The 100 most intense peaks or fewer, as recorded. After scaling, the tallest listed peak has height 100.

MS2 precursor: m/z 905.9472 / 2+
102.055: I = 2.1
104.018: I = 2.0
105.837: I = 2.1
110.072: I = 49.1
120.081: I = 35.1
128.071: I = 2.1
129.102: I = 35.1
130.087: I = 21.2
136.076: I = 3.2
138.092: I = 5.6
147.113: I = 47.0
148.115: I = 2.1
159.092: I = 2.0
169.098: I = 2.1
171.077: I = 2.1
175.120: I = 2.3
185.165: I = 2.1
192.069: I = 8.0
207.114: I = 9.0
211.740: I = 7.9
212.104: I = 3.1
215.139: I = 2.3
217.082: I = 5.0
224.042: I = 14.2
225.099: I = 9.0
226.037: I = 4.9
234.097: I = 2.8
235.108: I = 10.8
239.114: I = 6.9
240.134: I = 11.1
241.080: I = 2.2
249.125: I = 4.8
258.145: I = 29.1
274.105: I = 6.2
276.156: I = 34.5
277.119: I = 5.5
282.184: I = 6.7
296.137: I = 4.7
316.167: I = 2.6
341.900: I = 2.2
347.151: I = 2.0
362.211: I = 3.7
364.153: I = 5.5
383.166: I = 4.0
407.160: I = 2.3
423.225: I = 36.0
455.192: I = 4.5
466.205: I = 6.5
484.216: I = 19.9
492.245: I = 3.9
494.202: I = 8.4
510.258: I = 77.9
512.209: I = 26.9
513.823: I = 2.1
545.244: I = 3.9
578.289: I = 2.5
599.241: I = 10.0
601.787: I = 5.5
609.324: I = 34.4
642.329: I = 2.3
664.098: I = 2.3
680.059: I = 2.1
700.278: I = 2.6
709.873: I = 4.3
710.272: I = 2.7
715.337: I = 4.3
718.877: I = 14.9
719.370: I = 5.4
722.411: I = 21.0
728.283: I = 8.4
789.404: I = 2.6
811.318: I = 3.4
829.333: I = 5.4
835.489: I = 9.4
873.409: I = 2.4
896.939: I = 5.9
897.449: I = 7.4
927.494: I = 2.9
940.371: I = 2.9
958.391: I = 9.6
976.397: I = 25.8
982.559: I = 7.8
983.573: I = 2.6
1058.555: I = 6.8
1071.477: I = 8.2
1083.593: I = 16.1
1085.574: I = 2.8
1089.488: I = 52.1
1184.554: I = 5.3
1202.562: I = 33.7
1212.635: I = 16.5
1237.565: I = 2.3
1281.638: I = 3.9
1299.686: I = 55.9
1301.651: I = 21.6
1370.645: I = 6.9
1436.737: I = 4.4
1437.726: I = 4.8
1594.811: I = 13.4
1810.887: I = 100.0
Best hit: TDGTHSETFIIVSFEK
Reliability: 99%
Mods: none | Calculated monoisotopic mass: 1809.8785 Da | Precursor error: +0.7 ppm | Intensity explained: 86% | Cleavages seen: 14 of 15 | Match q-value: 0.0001 | Protein match: Phosphoenolpyruvate carboxykinase (ATP) (pckA, P54418) | Residues: 167-182 | Protein's organism: Bacillus subtilis | Neutral mass: 1809.880 Da
Peak assignments: immonium E 102.055, immonium H 110.072, immonium F 120.081, y1-18 129.102, y1-17 130.087, y1 147.113, y1 iso1 148.115, SF-28 internal 207.114, b2 217.082, HS internal 225.099, SF internal 235.108, TH internal 239.114, TF internal 249.125, y2-18 258.145, b3 274.105, y2 276.156, FE internal 277.119, GTH internal 296.137, GTHS internal 383.166, y3 423.225, a5 484.216, y4-18 492.245, b5-18 494.202, y4 510.258, b5 512.209, b10^2+ 545.244, b6 599.241, b11^2+ 601.787, y5 609.324, b12-18^2+ 642.329, y12-18^2+ 709.873, b7-18 710.272, y12^2+ 718.877, y6 722.411, b7 728.283, y14-17^2+ 789.404, b8-18 811.318, b8 829.333, y7 835.489, precursor-18^2+ 896.939, precursor-17^2+ 897.449, b9-18 958.391, b9 976.397, y8 982.559, b10-18 1071.477, y9 1083.593, b10 1089.488, b11-18 1184.554, b11 1202.562, y10 1212.635, y11 1299.686, b12 1301.651, b13-18 1370.645, y12 1436.737, y14 1594.811, precursor 1810.887

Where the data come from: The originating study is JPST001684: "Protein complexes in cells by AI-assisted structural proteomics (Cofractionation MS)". Organism(s): Bacillus subtilis subsp. subtilis str. 168. Proteolysis: trypsin. The instrument used was Q Exactive.